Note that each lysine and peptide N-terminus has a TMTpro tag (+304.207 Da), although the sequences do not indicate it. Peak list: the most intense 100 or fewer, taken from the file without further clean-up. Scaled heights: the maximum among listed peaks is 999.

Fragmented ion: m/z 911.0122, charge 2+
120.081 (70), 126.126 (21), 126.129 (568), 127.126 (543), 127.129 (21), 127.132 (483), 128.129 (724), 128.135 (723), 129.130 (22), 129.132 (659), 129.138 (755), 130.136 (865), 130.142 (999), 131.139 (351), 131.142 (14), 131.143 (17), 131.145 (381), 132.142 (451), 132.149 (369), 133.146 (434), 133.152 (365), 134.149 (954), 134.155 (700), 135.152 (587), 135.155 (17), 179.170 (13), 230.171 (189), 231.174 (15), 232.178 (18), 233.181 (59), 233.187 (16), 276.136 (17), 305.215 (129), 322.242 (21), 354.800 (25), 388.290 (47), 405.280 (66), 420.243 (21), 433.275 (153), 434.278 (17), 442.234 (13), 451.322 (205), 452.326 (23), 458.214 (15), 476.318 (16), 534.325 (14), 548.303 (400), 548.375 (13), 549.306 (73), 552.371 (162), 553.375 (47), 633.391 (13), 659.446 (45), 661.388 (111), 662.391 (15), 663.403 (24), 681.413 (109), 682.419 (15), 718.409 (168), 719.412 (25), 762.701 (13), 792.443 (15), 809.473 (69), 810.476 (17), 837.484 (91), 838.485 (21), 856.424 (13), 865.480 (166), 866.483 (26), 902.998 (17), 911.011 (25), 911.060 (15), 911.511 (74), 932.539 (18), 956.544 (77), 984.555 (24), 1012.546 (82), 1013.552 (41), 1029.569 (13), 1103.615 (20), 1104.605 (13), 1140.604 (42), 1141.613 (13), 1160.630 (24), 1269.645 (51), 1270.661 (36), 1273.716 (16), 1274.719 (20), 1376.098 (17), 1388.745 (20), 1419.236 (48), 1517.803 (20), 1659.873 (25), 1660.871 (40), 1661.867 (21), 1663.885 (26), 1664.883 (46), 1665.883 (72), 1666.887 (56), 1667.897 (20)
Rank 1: QDLGFFQETK
Confidence: 99%
Formula: C71[13C]14H131N15[15N]4O24 | Calculated monoisotopic mass: 1819.9965 Da | Precursor error: +7.3 ppm | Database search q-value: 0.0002 | Protein: Antigen peptide transporter 2 (Tap2, P36371) | Position in protein: 235-244 | Protein's organism: Mus musculus | Neutral mass: 1820.010 Da | Order not fixed by the main ion series: none
Annotated peaks: 120.081 (imm(F)); 126.126 (reporter); 126.129 (reporter); 127.126 (reporter); 127.129 (reporter); 127.132 (reporter); 128.129 (reporter); 128.135 (reporter); 129.130 (reporter); 129.132 (reporter); 129.138 (reporter); 130.136 (reporter); 130.142 (reporter); 131.139 (reporter); 131.142 (reporter); 131.143 (reporter); 131.145 (reporter); 132.142 (reporter); 132.149 (reporter); 133.146 (reporter); 133.152 (reporter); 134.149 (reporter); 134.155 (reporter); 135.152 (reporter); 135.155 (reporter); 276.136 (int(FQ)); 305.215 (cleaved tag); 405.280 (a1); 433.275 (b1); 434.278 (b1 iso1); 451.322 (y1); 452.326 (y1 iso1); 548.303 (b2); 549.306 (b2 iso1); 552.371 (y2); 553.375 (y2 iso1); 633.391 (a3); 661.388 (b3); 662.391 (b3 iso1); 663.403 (y3-H2O); 681.413 (y3); 682.419 (y3 iso1); 718.409 (b4); 719.412 (b4 iso1); 792.443 (y4-NH3); 809.473 (y4); 810.476 (y4 iso1); 837.484 (a5); 838.485 (a5 iso1); 865.480 (b5); 866.483 (b5 iso1); 911.011 (precursor++); 956.544 (y5); 984.555 (a6); 1012.546 (b6); 1013.552 (b6 iso1); 1103.615 (y6); 1140.604 (b7); 1141.613 (b7 iso1); 1160.630 (y7); 1269.645 (b8); 1273.716 (y8); 1274.719 (y8 iso1); 1388.745 (y9)

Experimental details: Species sampled: Mus musculus. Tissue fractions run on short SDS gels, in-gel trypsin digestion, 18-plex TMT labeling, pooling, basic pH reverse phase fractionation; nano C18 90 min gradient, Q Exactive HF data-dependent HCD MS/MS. Sample details: run type: fraction series; material: white adipose tissue; fraction: basic pH reverse phase fraction 34. Digestion was done with trypsin. Instrument and fragmentation method: Q Exactive HF, HCD.